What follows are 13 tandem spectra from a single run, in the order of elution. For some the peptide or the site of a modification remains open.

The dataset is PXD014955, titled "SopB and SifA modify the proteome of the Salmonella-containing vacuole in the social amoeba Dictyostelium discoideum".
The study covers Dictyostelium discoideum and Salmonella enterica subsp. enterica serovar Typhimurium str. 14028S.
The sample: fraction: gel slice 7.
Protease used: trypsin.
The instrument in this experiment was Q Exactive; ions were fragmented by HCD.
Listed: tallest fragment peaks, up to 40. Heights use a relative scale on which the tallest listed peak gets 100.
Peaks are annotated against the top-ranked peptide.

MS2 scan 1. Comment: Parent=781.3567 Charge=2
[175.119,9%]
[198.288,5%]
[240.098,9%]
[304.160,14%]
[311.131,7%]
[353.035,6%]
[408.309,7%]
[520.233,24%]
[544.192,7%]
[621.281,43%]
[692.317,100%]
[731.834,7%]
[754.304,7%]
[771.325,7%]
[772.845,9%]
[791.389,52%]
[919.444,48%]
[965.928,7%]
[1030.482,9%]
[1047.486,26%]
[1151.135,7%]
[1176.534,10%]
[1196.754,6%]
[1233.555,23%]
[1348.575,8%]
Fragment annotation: {"y1": 175.119, "y2": 304.160, "y4": 520.233, "y5": 621.281, "y6": 692.317, "y7": 791.389, "y8": 919.444, "y10": 1176.534, "y11": 1233.555, "y12": 1348.575, "b7": 771.325, "y9-NH3": 1030.482, "b3-H2O": 311.131, "b7-NH3": 754.304, "precursor-NH3++": 772.845}
Leading candidate: VNN[+0.9840]GEQQVATSEER
Match probability: 85%
Could also be: VN[+0.9840]NGEQQVATSEER (prob. 15%)
The peaks do not settle the modification site.

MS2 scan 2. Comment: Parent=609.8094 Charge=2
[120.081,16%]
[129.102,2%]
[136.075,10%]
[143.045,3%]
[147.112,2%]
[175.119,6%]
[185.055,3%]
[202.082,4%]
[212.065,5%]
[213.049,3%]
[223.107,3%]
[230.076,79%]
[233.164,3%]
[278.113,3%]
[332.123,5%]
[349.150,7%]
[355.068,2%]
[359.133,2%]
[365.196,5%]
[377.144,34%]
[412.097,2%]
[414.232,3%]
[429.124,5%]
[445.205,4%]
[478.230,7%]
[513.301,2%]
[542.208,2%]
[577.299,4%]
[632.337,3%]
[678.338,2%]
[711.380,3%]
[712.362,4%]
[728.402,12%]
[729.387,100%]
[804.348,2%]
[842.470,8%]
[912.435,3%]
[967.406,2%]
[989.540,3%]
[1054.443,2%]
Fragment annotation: {"y1": 175.119, "y5": 632.337, "y6": 729.387, "y6++": 365.196, "y7": 842.470, "y8": 989.540, "b2": 230.076, "b3": 377.144, "y6-H2O": 711.380, "y6-NH3": 712.362, "b2-H2O": 212.065, "b2-NH3": 213.049, "b3-H2O": 359.133, "a2": 202.082, "a3": 349.150, "Imm-F": 120.081}
Leading candidate: DNFIPTVQQ[+0.9840]R
Match probability: 50%
Could also be: DNFIPTVQ[+0.9840]QR (prob. 45%)
The peaks do not settle the modification site.

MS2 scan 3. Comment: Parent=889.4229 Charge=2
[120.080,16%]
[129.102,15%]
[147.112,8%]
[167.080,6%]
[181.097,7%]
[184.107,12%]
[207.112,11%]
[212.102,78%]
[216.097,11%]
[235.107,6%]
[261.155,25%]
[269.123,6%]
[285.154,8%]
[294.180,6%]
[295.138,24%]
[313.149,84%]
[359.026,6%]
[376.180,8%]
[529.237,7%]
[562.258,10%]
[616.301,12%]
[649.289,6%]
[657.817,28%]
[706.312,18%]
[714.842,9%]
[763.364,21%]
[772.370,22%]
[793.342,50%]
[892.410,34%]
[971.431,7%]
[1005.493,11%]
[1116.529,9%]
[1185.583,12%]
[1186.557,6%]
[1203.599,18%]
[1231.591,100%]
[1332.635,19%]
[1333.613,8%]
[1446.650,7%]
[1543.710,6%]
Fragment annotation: {"y1": 147.112, "y2": 261.155, "y3": 376.180, "y4": 562.258, "y5": 649.289, "y6": 706.312, "y7": 793.342, "y8": 892.410, "y9": 1005.493, "y11": 1231.591, "y11++": 616.301, "y12": 1332.635, "y14++": 772.370, "b2": 235.107, "y1-H2O": 129.102, "y10-H2O": 1116.529, "y12-H2O++": 657.817, "y13-H2O++": 714.842, "y14-H2O++": 763.364, "b5-H2O": 529.237, "a2": 207.112, "internal PN-CO": 184.107, "internal PN": 212.102, "internal NT": 216.097, "internal PNT-H2O": 295.138, "internal PNT": 313.149, "Imm-F": 120.080}
Leading candidate: FSPNTPT[+27.9949]IVSGSWDNK
Match probability: 85%
Could also be: other (prob. 15%)

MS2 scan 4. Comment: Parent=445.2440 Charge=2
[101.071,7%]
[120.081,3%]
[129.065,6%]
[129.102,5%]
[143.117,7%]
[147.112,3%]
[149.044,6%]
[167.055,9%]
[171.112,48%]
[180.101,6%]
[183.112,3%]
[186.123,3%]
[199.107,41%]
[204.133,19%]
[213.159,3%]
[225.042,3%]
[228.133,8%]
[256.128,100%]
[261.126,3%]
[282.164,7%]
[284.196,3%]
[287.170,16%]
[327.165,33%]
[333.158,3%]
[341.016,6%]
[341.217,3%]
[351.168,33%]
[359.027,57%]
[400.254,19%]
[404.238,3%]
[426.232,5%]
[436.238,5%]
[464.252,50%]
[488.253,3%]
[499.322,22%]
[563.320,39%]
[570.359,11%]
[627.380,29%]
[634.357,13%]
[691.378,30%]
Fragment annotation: {"y1": 147.112, "y2": 204.133, "y3": 351.168, "y4": 464.252, "y5": 563.320, "y5++": 282.164, "y6": 634.357, "y7": 691.378, "b2": 199.107, "b3": 256.128, "b4": 327.165, "b5": 426.232, "y1-H2O": 129.102, "y2-H2O": 186.123, "y3-CH4SO": 287.170, "y3-H2O": 333.158, "y4-CH4SO": 400.254, "y5-CH4SO": 499.322, "y6-CH4SO": 570.359, "y7-CH4SO": 627.380, "a2": 171.112, "a3": 228.133, "precursor-H2O++": 436.238, "internal GA-CO": 101.071, "internal GA": 129.065, "internal VL": 213.159, "internal LM[+15.9949]": 261.126, "internal AVL": 284.196, "internal IGAV": 341.217}
Leading candidate: [+27.9949]-GIGAVLM[+15.9949]GK
Match probability: 90%
Could also be: -

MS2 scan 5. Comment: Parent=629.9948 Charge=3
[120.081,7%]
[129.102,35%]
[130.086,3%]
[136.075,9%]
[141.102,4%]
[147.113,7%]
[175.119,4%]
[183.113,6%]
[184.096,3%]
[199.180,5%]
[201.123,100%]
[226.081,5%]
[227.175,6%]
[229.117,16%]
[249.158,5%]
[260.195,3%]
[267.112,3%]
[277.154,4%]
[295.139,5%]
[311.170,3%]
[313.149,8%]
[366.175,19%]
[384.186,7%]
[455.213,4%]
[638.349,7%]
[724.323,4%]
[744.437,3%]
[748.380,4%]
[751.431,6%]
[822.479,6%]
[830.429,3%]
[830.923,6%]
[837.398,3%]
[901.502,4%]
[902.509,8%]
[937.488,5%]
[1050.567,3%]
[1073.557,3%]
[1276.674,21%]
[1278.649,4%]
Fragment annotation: {"y1": 147.113, "y2": 260.195, "y5": 638.349, "y6": 751.431, "y8": 937.488, "y11": 1276.674, "y15++": 830.429, "b2": 229.117, "y1-H2O": 129.102, "y1-NH3": 130.086, "a2": 201.123, "internal YL-CO": 249.158, "internal YL": 277.154, "internal D[-18.0106]SK-H2O": 295.139, "internal D[-18.0106]SK": 313.149, "internal AD[-18.0106]SK": 384.186, "internal PELD": 455.213, "Imm-Y": 136.075, "y15++ isotope": 830.923}
Leading candidate: DLAD[-18.0106]SKPELDALNTYLK
Match probability: 70%
Could also be: DLADS[-18.0106]KPELDALNTYLK (prob. 15%); other (prob. 15%)
The peaks do not settle the modification site.

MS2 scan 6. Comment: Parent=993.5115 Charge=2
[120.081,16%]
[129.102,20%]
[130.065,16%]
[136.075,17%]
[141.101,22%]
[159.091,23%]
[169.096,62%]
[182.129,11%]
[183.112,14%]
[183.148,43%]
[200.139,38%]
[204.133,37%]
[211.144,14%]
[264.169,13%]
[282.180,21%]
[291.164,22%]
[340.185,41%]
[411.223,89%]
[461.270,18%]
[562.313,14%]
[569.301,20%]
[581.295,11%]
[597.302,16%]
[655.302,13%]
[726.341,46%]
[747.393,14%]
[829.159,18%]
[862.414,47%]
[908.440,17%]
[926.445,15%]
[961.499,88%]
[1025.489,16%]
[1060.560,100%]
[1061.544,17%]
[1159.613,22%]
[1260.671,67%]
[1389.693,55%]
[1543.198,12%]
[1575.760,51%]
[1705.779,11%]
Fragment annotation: none
Leading candidate: no peptide assigned

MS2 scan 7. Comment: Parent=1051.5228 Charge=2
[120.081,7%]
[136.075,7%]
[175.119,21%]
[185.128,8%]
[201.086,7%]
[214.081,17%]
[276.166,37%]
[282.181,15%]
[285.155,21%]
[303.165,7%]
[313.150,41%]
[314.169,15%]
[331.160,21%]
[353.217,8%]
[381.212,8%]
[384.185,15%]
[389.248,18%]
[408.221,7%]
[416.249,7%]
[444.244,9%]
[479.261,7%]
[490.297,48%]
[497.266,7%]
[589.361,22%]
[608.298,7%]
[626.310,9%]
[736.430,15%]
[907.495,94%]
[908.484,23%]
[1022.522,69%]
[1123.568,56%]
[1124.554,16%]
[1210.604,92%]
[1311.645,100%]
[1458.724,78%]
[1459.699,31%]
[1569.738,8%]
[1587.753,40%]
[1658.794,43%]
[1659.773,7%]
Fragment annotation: {"y1": 175.119, "y2": 276.166, "y3": 389.248, "y4": 490.297, "y5": 589.361, "y6": 736.430, "y8": 907.495, "y9": 1022.522, "y10": 1123.568, "y11": 1210.604, "y12": 1311.645, "y13": 1458.724, "y14": 1587.753, "y15": 1658.794, "b4": 331.160, "b5": 444.244, "y14-H2O": 1569.738, "b3-H2O": 214.081, "b4-H2O": 313.150, "b6-H2O": 497.266, "b7-H2O": 626.310, "a4": 303.165, "a5": 416.249, "internal LA": 185.128, "internal AE": 201.086, "internal LAE": 314.169, "Imm-F": 120.081}
Leading candidate: GSSVLAEFTSTN[+0.9840]GNFVTITR
Match probability: 90%
Could also be: GSSVLAEFTSTNGN[+0.9840]FVTITR (prob. 5%)
The peaks do not settle the modification site.

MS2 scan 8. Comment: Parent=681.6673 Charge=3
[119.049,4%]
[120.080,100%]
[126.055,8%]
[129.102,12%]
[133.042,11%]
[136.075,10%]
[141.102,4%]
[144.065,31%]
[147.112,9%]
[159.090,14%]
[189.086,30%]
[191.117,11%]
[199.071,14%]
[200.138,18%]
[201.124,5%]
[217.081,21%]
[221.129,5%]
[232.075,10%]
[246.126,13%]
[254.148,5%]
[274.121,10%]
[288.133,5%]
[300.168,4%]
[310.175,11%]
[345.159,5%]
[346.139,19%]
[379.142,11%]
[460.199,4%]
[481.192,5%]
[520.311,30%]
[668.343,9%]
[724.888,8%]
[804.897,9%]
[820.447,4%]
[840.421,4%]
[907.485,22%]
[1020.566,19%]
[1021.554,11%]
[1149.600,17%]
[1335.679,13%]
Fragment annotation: {"y1": 147.112, "y2": 310.175, "y4": 520.311, "y7": 820.447, "y8": 907.485, "y9": 1020.566, "y10": 1149.600, "y11": 1335.679, "y11++": 668.343, "y12++": 724.888, "y13++": 804.897, "y14++": 840.421, "b2": 217.081, "y1-H2O": 129.102, "b2-H2O": 199.071, "b3-H2O": 346.139, "a2": 189.086, "internal LS": 201.124, "internal AC[+57.0215]": 232.075, "internal C[+57.0215]L-CO": 246.126, "internal C[+57.0215]L": 274.121, "internal LW": 300.168, "internal AC[+57.0215]L": 345.159, "internal FAC[+57.0215]": 379.142, "internal C[+57.0215]LW": 460.199, "Imm-F": 120.080, "Imm-C(cam)": 133.042, "Imm-Y": 136.075, "Imm-W": 159.090}
Leading candidate: DTFAC[+57.0215]LWELSS[+27.9949]GKPLYK
Match probability: 85%
Could also be: other (prob. 15%)

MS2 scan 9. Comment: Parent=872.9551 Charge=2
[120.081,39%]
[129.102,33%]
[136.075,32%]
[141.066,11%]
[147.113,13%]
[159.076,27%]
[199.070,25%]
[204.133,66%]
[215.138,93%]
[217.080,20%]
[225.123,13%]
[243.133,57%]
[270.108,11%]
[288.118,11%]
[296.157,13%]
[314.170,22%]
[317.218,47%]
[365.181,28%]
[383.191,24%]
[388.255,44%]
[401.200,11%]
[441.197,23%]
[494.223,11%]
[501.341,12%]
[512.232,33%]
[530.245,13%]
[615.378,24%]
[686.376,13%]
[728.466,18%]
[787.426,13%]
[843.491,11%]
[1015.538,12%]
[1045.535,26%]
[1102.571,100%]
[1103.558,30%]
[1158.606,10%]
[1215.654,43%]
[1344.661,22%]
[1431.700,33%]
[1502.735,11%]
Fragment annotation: {"y1": 147.113, "y2": 204.133, "y3": 317.218, "y4": 388.255, "y5": 501.341, "y6": 615.378, "y7": 728.466, "y8": 843.491, "y9": 1015.538, "y10": 1102.571, "y11": 1215.654, "b2": 243.133, "b3": 314.170, "b4": 401.200, "b5": 530.245, "y1-H2O": 129.102, "b2-H2O": 225.123, "b3-H2O": 296.157, "b4-H2O": 383.191, "b5-H2O": 512.232, "a2": 215.138, "internal AS-H2O": 141.066, "internal AS": 159.076, "internal SE-H2O": 199.070, "internal SE": 217.080, "internal ASE-H2O": 270.108, "internal ASE": 288.118}
Leading candidate: ELASEISD[+57.0215]DLNLALGK
Match probability: 70%
Could also be: other (prob. 30%)

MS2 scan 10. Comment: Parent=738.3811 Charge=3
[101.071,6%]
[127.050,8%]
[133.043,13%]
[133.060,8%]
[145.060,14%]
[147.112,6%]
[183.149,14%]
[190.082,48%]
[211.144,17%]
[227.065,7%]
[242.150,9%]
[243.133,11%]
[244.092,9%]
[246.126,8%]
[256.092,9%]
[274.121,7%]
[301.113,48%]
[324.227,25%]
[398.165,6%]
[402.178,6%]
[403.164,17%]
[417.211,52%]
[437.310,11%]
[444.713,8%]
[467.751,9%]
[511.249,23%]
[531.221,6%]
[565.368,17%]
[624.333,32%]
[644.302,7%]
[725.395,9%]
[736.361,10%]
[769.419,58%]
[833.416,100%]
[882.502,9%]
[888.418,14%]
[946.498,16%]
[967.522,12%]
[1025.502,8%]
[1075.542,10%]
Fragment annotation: {"y1": 147.112, "y7": 736.361, "y8": 833.416, "y8++": 417.211, "y9": 946.498, "y10": 1075.542, "b2": 301.113, "b3": 398.165, "b4": 511.249, "b5": 624.333, "b8": 1025.502, "y8-CH4SO": 769.419, "y9-CH4SO": 882.502, "a1": 145.060, "internal PI-CO": 183.149, "internal PI": 211.144, "internal LQ": 242.150, "internal LE": 243.133, "internal C[+57.0215]L-CO": 246.126, "internal C[+57.0215]L": 274.121, "internal PII": 324.227, "internal LQC[+57.0215]": 402.178, "internal C[+57.0215]LE": 403.164, "internal PIIL": 437.310, "internal QC[+57.0215]LE": 531.221, "internal PIILQ": 565.368, "internal PIILQC[+57.0215]": 725.395, "Imm-Q": 101.071, "Imm-C(cam)": 133.043}
Leading candidate: [+57.0215]-DQPIILQC[+57.0215]LELPGAM[+15.9949]NSLK
Match probability: 55%
Could also be: D[+57.0215]QPIILQC[+57.0215]LELPGAM[+15.9949]NSLK (prob. 15%); other (prob. 30%)
The peaks do not settle the modification site.

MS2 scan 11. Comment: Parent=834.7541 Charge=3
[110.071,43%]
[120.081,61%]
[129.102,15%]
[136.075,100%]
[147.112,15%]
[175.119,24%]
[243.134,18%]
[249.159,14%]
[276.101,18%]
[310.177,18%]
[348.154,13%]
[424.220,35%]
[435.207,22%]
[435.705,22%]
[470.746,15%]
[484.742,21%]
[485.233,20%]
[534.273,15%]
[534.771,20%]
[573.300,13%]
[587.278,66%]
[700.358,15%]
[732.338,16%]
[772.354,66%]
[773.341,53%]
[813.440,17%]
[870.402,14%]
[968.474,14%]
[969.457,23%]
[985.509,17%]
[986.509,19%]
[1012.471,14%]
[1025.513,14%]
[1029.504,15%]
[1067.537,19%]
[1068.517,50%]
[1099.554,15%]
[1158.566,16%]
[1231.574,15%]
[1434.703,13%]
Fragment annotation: {"y1": 147.112, "y2": 310.177, "y3": 424.220, "y4": 587.278, "y5": 700.358, "y6": 813.440, "y9": 1158.566, "y11": 1434.703, "b7": 773.341, "b8": 870.402, "b8++": 435.705, "b9": 969.457, "b9++": 485.233, "b10": 1068.517, "b10++": 534.771, "b11": 1231.574, "y1-H2O": 129.102, "b14-NH3++": 772.354, "internal LE": 243.134, "Imm-Y": 136.075}
Leading candidate: SAIRDDN[+0.9840]PVVYLESELLYNYK
Match probability: 80%
Could also be: SAIRDDNPVVYLESELLYNYK selected as M+1 (prob. 5%); other (prob. 15%)
The extra dalton could be deamidation or an isotope peak.

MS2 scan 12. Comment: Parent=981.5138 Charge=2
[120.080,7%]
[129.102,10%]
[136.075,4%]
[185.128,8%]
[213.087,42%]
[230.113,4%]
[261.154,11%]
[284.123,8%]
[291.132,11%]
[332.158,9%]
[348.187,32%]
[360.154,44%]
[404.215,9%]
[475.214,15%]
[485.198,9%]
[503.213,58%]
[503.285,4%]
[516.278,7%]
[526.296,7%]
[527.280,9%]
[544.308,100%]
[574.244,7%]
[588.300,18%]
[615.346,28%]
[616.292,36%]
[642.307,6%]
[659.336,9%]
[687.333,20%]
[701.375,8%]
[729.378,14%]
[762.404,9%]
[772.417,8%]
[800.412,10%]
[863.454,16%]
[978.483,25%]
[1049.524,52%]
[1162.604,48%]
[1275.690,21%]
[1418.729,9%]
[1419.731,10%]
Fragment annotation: {"y2": 261.154, "y3": 348.187, "y5": 544.308, "y6": 615.346, "y7": 762.404, "y8": 863.454, "y9": 978.483, "y10": 1049.524, "y11": 1162.604, "y12": 1275.690, "b2": 185.128, "b6": 687.333, "b7": 800.412, "b13": 1418.729, "y1-H2O": 129.102, "y5-H2O": 526.296, "y5-NH3": 527.280, "a6": 659.336, "a7": 772.417, "internal PD": 213.087, "internal APD": 284.123, "internal FE[+14.0157]": 291.132, "internal PDF": 360.154, "internal FE[+14.0157]I": 404.215, "internal PDFE[+14.0157]": 503.213, "internal PDFE[+14.0157]I": 616.292, "internal PDFE[+14.0157]IL": 729.378, "Imm-F": 120.080, "b13 isotope": 1419.731}
Leading candidate: LAPDFE[+14.0157]ILADTFAPVSNK
Match probability: 85%
Could also be: other (prob. 15%)

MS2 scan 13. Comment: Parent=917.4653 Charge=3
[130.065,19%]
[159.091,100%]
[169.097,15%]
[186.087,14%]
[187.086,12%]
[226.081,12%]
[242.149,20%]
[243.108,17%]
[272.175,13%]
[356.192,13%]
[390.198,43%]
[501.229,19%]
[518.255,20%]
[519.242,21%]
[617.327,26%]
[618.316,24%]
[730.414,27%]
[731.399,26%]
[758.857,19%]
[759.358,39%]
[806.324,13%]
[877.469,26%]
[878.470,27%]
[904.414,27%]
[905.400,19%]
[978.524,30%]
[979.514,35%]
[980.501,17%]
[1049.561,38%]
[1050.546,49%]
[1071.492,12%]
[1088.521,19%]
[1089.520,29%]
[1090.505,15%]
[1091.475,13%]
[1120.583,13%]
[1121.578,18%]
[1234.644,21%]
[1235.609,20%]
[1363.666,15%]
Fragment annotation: {"y4": 390.198, "y5": 518.255, "y6": 617.327, "y7": 730.414, "y8": 877.469, "y9": 978.524, "y10": 1049.561, "y11": 1120.583, "y12": 1234.644, "y13": 1363.666, "b11": 1088.521, "y4-NH3++": 187.086, "y5-NH3": 501.229, "y18-NH3++": 980.501, "b11-NH3": 1071.492, "internal AP": 169.097, "internal NA": 186.087, "internal QGG": 243.108, "Imm-W": 159.091, "y8 isotope": 878.470, "y11 isotope": 1121.578}
Leading candidate: LAPAGSYNTNVWLQ[+0.9840]NAATFLVQGGEK
Match probability: 30%
Could also be: LAPAGSYNTN[+0.9840]VWLQNAATFLVQGGEK (prob. 20%); LAPAGSYN[+0.9840]TNVWLQNAATFLVQGGEK (prob. 15%); LAPAGSYNTNVWLQNAATFLVQ[+0.9840]GGEK (prob. 10%); other (prob. 25%)
The peaks do not settle the modification site.